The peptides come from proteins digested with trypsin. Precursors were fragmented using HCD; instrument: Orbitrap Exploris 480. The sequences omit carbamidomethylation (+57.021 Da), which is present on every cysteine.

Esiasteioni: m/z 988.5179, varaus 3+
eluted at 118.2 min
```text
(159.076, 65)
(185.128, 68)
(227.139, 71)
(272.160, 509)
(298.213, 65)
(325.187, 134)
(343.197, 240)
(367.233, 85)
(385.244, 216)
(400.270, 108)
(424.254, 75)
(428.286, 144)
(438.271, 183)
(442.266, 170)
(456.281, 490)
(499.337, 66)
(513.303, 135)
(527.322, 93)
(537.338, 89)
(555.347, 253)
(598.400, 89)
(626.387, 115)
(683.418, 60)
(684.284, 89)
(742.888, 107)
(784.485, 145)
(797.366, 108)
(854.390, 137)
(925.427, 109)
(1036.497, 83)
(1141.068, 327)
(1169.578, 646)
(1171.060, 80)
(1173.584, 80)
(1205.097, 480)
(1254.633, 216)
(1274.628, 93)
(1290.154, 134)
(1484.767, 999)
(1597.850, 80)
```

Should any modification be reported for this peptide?
Nope.

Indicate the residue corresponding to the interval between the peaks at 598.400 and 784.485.
Delta = 186.085; match: tryptophan (W) (residue mass 186.079).

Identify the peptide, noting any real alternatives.
SAILAVAGPINDDEIPLTNCDWVVRPK (prob. 99%)

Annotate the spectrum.
mz,ion
159.076,b2
185.128,int(AI)
227.139,y2-NH3
272.160,b3
298.213,int(AIL)
325.187,int(PIN)
367.233,b4-H2O
385.244,b4
400.270,y3
428.286,a5
438.271,b5-H2O
456.281,b5
499.337,y4
537.338,b6-H2O
555.347,b6
598.400,y5
626.387,b7
684.284,int(PINDDE)
742.888,y12++
784.485,y6
1141.068,y19++
1169.578,y20++
1173.584,y9
1205.097,y21++
1254.633,y22++
1274.628,y10
1290.154,y23++
1484.767,y12
1597.850,y13

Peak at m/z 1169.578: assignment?
The identity of the m/z 1169.578 peak is y20++: the last 20 residues (GPINDDEIPLTNCDWVVRPK), charge 2+.

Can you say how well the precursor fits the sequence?
We calculate m/z 988.5147, so the error is +3.2 ppm.

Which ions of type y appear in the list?
y3, y4, y5, y6, y9, y10, y12, y13, y19, y20, y21, y22 and y23.